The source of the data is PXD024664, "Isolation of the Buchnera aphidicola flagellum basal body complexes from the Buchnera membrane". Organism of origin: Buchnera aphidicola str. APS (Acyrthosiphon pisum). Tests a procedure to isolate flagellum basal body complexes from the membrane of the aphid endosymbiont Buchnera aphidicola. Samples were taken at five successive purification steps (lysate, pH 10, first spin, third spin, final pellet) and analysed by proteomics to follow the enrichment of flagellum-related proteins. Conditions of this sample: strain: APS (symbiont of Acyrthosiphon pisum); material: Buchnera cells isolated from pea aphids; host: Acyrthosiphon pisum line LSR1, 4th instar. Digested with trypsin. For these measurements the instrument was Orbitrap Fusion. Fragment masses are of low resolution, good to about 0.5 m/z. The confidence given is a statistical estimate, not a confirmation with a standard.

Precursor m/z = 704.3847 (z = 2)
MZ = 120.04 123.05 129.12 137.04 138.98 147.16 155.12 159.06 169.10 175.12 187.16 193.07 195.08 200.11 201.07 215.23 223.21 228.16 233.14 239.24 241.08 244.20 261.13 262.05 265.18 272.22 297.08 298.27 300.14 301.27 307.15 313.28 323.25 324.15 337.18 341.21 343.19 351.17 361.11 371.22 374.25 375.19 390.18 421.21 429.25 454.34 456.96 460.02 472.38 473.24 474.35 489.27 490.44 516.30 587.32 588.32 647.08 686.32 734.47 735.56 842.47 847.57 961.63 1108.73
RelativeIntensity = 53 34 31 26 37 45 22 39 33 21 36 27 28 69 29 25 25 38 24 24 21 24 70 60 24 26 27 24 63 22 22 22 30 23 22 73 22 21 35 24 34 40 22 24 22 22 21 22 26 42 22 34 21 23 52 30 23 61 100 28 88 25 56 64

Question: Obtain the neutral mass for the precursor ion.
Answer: In daltons, 1406.755, from (m/z − 1.00728) × 2.

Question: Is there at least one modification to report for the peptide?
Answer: No, none.

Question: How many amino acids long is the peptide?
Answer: The peptide is 12 residues long.

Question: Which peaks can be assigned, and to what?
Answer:
mz,ion
147.16,y1
261.13,y2
374.25,y3
473.24,y4
587.32,y5
734.47,y6
847.57,y7
961.63,y8
1108.73,y9
647.08,y11(2+)
187.16,b2
300.14,b3
129.12,y1-H2O
244.20,y2-NH3
169.10,b2-H2O
429.25,b4-H2O
159.06,a2
272.22,a3
120.04,F immonium
735.56,y6 isotope

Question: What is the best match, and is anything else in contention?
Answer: DAIFNIFNVINK
Match confidence: 99%
Other contenders: -

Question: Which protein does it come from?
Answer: UDP-N-acetylglucosamine--N-acetylmuramyl-(pentapeptide) pyrophosphoryl-undecaprenol N-acetylglucosamine transferase (murG, P57311), residues 338 to 349.

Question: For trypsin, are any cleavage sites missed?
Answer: Zero.